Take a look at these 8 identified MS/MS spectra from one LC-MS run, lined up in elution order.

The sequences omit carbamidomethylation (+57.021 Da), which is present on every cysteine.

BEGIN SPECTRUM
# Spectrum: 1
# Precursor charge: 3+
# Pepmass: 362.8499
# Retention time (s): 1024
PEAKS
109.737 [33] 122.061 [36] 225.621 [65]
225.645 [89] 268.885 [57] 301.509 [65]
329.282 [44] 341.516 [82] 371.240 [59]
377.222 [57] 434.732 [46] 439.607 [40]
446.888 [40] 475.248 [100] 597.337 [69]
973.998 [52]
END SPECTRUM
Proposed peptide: M(ox)ADRPEPVR - almost certain
Bond coverage: 4 of 8 | Neutral mass: 1085.528 Da | Residues whose order the peaks leave open: M1-A2, P5-E6, P7-R9
Interpreted peaks: 341.52 is precursor-CH4SO+++; 371.24 is y3+; 377.22 is y6++; 434.73 is y7++; 597.34 is y5+

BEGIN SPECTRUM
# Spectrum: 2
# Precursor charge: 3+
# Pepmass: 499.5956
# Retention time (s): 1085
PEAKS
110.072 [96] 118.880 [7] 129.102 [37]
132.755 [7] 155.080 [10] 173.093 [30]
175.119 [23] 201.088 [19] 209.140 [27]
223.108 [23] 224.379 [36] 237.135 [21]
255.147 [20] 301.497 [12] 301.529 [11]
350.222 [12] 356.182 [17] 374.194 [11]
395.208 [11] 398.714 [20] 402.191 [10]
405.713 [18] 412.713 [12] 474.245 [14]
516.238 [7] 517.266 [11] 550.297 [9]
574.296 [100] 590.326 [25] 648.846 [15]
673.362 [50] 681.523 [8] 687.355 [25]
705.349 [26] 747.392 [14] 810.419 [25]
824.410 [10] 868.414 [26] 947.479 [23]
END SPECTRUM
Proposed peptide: AELHVHHVGSASPR - almost certain
Bond coverage: 8 of 13 | Source protein: Adenosine deaminase (OGH68_26735, A0ABY6ICG8) | Neutral mass: 1495.765 Da | Residues whose order the peaks leave open: A1-E2, H4-V5, S10-P13
Interpreted peaks: 110.07 is imm. H; 173.09 is a2+; 175.12 is y1+; 201.09 is b2+; 209.14 is internal-HV-CO; 237.14 is internal-HV; 255.15 is y2-NH3+; 374.19 is internal-HVH; 395.21 is y11+++; 405.71 is y8++; 412.71 is b7++; 474.25 is y9++; 517.27 is y5+; 550.30 is b5+; 574.30 is y6+; 648.85 is y12++; 673.36 is y7+; 687.36 is b6+; 810.42 is y8+; 824.41 is b7+; 947.48 is y9+

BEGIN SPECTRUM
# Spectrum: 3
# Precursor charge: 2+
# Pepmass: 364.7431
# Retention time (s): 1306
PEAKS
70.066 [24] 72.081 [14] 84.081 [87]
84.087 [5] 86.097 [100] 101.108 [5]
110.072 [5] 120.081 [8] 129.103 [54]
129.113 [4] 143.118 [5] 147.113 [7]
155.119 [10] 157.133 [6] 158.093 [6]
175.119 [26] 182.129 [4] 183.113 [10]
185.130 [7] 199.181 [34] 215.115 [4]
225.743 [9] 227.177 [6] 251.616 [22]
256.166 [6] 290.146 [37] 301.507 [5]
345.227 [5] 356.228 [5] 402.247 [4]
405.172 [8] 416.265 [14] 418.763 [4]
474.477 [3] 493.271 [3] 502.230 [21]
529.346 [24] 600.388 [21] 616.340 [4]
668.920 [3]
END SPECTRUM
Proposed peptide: KALALGR - almost certain
Bond coverage: 5 of 6 | Source protein: PspA/IM30 family protein (OGH68_09520, A0ABY6I4D9) | Neutral mass: 727.472 Da | Residues whose order the peaks leave open: L5-G6
Interpreted peaks: 84.08 is imm. K-NH3; 86.10 is imm. L/I; 101.11 is a1+; 129.11 is imm. R; 158.09 is y1-NH3+; 175.12 is y1+; 182.13 is b2-H2O+; 183.11 is b2-NH3+; 215.12 is y2-NH3+; 256.17 is internal-ALA; 345.23 is y3+; 356.23 is precursor-NH3++; 416.27 is y4+; 529.35 is y5+; 600.39 is y6+

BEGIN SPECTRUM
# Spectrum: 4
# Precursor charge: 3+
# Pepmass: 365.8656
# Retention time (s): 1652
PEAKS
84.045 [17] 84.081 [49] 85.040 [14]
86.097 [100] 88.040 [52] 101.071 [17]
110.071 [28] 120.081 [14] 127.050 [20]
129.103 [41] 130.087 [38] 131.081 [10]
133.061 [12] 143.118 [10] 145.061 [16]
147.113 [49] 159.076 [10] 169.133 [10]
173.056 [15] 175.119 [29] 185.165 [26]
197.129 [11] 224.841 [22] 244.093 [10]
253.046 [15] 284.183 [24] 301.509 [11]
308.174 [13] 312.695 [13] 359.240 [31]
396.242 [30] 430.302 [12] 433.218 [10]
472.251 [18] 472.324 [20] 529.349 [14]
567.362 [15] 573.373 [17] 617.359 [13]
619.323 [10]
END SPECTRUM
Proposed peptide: DGDQIHAVIK - highly likely
Bond coverage: 4 of 9 | Neutral mass: 1094.575 Da | Residues whose order the peaks leave open: D1-G2, D3-I5, A7-I9
Interpreted peaks: 84.05 is imm. Q-NH3; 84.08 is imm. K-NH3; 86.10 is imm. L/I; 88.04 is a1+; 101.07 is imm. Q; 110.07 is imm. H; 129.10 is y1-H2O+; 130.09 is y1-NH3+; 145.06 is a2+; 147.11 is y1+; 173.06 is b2+; 244.09 is internal-DQ; 284.18 is y5++; 308.17 is internal-HAV; 396.24 is y7-NH3++; 430.30 is y4+; 567.36 is y5+

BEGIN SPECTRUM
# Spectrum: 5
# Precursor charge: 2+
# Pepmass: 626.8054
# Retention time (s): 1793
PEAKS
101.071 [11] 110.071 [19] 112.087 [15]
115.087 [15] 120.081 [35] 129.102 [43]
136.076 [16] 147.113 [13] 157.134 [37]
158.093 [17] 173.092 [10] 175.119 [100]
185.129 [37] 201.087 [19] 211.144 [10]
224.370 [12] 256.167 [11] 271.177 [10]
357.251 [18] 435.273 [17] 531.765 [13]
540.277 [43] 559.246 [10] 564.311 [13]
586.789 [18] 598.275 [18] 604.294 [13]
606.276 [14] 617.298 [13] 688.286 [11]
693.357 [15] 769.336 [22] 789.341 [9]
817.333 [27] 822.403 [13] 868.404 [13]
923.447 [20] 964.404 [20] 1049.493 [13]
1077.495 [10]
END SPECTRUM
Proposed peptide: ALAEVYASDDAK - highly likely
Bond coverage: 6 of 11 | Source protein: Catalase-peroxidase (katG, A0ABY6IGL7) | Neutral mass: 1251.596 Da | Residues whose order the peaks leave open: A1-L2, A7-A11
Interpreted peaks: 129.10 is y1-H2O+; 136.08 is imm. Y; 147.11 is y1+; 157.13 is a2+; 185.13 is b2+; 256.17 is b3+; 606.28 is y6+; 769.34 is y7+; 868.40 is y8+
Looks chimeric with: GDRTEEEFLR, charge 2, m/z 626.30; its peaks: 175.12 is y1+; 435.27 is y3+; 559.25 is b5+; 564.31 is y4+; 688.29 is b6+; 693.36 is y5+; 817.33 is b7+; 822.40 is y6+; 923.45 is y7+; 964.40 is b8+

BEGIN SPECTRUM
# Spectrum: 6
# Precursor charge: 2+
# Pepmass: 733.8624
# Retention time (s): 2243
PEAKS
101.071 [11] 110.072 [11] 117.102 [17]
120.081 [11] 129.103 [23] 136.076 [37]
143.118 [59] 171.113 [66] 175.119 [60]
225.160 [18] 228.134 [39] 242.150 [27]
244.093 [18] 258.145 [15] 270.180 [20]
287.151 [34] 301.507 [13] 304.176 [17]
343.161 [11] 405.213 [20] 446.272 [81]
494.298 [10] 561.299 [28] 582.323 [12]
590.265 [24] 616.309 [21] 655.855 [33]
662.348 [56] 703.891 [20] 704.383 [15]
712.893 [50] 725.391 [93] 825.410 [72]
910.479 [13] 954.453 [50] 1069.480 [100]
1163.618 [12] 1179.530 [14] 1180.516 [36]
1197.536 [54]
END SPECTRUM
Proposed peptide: GLVQDEYTDGTLR - almost certain
Bond coverage: 9 of 12 | Neutral mass: 1465.710 Da | Residues whose order the peaks leave open: G1-L2, G10-L12
Interpreted peaks: 101.07 is imm. Q; 136.08 is imm. Y; 143.12 is a2+; 171.11 is b2+; 175.12 is y1+; 228.13 is internal-VQ; 244.09 is internal-QD; 270.18 is b3+; 343.16 is internal-VQD; 446.27 is y4+; 561.30 is y5+; 590.27 is y10-H2O++; 662.35 is y6+; 825.41 is y7+; 954.45 is y8+; 1069.48 is y9+; 1180.52 is y10-NH3+; 1197.54 is y10+

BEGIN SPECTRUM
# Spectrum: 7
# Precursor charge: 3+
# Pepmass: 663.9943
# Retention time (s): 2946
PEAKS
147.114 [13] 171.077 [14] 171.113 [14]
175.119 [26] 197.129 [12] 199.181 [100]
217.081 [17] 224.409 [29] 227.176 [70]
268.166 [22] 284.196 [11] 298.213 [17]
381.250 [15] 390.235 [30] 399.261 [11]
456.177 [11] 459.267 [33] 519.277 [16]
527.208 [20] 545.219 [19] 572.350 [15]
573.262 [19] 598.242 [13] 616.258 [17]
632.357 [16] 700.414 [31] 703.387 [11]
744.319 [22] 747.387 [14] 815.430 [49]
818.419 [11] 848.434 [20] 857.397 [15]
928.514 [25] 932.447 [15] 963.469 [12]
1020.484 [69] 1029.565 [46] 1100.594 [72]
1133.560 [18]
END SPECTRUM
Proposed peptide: TDGEAAAQLLGDTDLETAAK - almost certain
Bond coverage: 13 of 19 | Neutral mass: 1988.961 Da | Residues whose order the peaks leave open: T1-D2, G3-A6, T17-A19
Interpreted peaks: 147.11 is y1+; 217.08 is b2+; 284.20 is internal-LLG; 390.24 is y4+; 456.18 is b5-H2O+; 519.28 is y5+; 527.21 is b6-H2O+; 545.22 is b6+; 598.24 is b7-H2O+; 616.26 is b7+; 632.36 is y6+; 744.32 is b8+; 747.39 is y7+; 848.43 is y8+; 857.40 is b9+; 963.47 is y9+; 1020.48 is y10+; 1133.56 is y11+

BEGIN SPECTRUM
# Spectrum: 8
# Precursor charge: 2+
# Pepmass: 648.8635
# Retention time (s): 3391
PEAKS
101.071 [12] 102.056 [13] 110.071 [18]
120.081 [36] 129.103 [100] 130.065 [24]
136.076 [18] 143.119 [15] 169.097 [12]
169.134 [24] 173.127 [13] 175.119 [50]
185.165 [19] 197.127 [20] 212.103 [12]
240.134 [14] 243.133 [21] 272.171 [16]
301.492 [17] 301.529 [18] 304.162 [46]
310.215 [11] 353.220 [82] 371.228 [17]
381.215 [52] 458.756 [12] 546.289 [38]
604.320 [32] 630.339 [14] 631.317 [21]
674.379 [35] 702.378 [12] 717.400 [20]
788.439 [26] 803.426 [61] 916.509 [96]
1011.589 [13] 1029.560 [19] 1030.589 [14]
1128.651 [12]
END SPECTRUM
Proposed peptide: (pyro)-QLGVIEKLEER - almost certain
Bond coverage: 6 of 10 | Neutral mass: 1295.712 Da | Residues whose order the peaks leave open: Q1-V4, L8-E9
Interpreted peaks: 101.07 is imm. Q; 102.06 is imm. E; 175.12 is y1+; 197.13 is a2+; 304.16 is y2+; 353.22 is a4+; 371.23 is internal-IEK; 381.22 is b4+; 458.76 is y7++; 546.29 is y4+; 674.38 is y5+; 803.43 is y6+; 916.51 is y7+
Looks chimeric with: QTLETDKVLQAIGFQPR, charge 3, m/z 648.69; its peaks: 272.17 is y2+; 604.32 is y5+; 717.40 is y6+; 788.44 is y7+; 1128.65 is y10+

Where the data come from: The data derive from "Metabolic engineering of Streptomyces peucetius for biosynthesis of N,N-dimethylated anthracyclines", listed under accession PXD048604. Species sampled: Streptomyces peucetius subsp. caesius. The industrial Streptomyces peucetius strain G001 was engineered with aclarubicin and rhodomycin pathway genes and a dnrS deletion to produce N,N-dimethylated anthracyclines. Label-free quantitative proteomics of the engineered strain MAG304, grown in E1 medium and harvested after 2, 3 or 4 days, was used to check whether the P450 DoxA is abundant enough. Biomass lysed in SDS buffer, chloroform-methanol precipitation, RapiGest, DTT/iodoacetamide, trypsin digestion, StageTip C18 desalting; nanoLC (HSS T3 C18) on Q Exactive HF, positive DDA, MaxQuant LFQ. Protease used: trypsin. Data were collected with HCD fragmentation on Q Exactive HF.